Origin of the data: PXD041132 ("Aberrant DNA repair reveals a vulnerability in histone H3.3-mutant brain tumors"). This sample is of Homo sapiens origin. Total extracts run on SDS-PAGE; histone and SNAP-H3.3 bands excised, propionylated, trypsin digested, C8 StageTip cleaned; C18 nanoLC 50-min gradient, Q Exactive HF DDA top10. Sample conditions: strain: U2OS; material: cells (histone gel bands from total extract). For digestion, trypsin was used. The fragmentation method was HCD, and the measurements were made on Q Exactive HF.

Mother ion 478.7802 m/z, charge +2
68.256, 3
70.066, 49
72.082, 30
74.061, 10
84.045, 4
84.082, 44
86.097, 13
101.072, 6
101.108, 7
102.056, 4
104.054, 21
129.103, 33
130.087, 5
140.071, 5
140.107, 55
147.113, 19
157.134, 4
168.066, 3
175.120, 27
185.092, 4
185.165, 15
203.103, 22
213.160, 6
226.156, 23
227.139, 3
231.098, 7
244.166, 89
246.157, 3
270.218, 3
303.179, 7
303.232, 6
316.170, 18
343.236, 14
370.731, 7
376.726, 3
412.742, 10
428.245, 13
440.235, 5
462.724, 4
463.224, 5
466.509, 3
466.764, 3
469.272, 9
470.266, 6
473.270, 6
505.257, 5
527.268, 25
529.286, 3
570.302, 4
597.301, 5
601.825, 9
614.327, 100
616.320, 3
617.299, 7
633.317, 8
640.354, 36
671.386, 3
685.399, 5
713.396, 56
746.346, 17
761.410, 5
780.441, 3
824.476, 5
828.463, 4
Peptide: RK[+56.0262]GTDVPK (85%); alternatively something else (15%)
Formula: C41H73N13O13
Calculated monoisotopic mass: 955.5451 Da
Error: +0.8 ppm
Bonds covered: 3 of 7
Observed mass: 955.546 Da
Residues whose order the peaks leave open: R1-D5
Labelled peaks: 614.327 -> b5; 244.166 -> y2; 713.396 -> b6; 70.066 -> imm(P); 84.082 -> imm(K-NH3); 129.103 -> y1-H2O; 72.082 -> imm(V); 226.156 -> y2-H2O; 147.113 -> y1; 343.236 -> y3; 74.061 -> imm(T); 101.108 -> imm(K); 470.266 -> p-NH3^2; 685.399 -> a6; 597.301 -> b5-NH3; 130.087 -> y1-NH3; 227.139 -> y2-NH3